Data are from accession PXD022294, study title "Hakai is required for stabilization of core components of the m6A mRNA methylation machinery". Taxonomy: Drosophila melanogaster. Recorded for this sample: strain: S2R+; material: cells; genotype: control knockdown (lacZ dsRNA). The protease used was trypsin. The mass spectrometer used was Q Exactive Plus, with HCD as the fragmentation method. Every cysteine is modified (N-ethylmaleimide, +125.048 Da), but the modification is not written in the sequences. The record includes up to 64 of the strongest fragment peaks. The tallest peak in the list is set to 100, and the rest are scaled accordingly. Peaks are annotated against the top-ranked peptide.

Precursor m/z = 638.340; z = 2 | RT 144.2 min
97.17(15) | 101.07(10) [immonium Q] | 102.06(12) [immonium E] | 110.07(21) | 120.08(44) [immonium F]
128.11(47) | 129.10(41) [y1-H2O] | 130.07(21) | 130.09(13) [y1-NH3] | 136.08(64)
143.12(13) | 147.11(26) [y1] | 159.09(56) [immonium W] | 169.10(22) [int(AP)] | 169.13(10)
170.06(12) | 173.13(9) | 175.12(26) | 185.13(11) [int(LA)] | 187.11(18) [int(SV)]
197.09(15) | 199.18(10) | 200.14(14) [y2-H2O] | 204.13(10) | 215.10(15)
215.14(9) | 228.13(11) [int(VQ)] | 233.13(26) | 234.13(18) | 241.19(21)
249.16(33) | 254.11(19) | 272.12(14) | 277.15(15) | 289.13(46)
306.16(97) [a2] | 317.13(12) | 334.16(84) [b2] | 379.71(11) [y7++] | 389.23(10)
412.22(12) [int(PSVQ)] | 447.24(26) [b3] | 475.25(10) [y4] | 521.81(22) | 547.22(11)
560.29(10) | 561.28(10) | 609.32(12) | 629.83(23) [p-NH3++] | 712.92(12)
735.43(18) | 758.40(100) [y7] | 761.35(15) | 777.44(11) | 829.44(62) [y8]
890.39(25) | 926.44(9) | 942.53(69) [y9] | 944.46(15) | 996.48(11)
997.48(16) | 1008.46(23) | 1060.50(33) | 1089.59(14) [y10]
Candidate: WFLAPSVQEAK
Confidence: 99%
Modified residues: none
Share of listed intensity explained: 51%
Bonds covered: 6 of 10
Protein match: Polypeptide N-acetylgalactosaminyltransferase 5 (Pgant5, Q6WV17)
Position in protein: 116-126
Taxon: Drosophila melanogaster
Residues whose order the peaks leave open: P5-V7, Q8-A10